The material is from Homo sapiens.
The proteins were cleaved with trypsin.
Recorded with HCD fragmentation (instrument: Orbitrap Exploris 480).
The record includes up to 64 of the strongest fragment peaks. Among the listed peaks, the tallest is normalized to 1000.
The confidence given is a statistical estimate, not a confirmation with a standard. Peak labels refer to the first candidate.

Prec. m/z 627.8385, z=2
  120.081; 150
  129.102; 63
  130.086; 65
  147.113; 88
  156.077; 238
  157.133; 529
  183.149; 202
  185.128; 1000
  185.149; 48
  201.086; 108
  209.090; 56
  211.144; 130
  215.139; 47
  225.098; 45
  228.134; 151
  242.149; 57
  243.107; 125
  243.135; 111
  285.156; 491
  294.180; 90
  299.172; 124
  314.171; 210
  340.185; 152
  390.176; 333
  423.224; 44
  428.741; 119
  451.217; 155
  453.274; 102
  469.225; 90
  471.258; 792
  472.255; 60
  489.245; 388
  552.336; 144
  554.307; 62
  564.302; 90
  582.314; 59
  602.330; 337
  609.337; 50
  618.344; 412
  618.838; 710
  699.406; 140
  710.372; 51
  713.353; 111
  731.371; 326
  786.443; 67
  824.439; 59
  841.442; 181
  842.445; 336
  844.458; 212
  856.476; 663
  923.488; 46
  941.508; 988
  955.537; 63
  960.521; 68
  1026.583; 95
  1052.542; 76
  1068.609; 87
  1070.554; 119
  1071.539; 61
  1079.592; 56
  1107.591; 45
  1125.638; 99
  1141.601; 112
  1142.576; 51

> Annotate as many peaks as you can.
imm. F	120.081
y1	156.077
a2	157.133
int PL-CO	183.149
b2	185.128
int AE	201.086
int PL	211.144
int LE-CO	215.139
y2-H2O	225.098
y2	243.107
int LE	243.135
b3	314.171
int EPL	340.185
y3	390.176
int EPLE	469.225
y8++	471.258
y4	489.245
int PLEIV	552.336
y5	602.330
p-H2O++	618.838
int PLEIVF	699.406
y6	731.371
y7	844.458
y8	941.508
y9-H2O	1052.542
y9	1070.554

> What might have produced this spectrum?
LAEPLEIVFSH
How sure: high, 99%

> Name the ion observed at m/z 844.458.
m/z 844.458 is labelled y7, which refers to the last 7 residues (LEIVFSH), charge 1+.

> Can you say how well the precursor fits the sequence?
The theoretical m/z is 627.8401, which gives an error of -2.5 ppm.

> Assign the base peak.
The ion observed at m/z 185.128 is b2. It represents the first 2 residues (LA), charge 1+.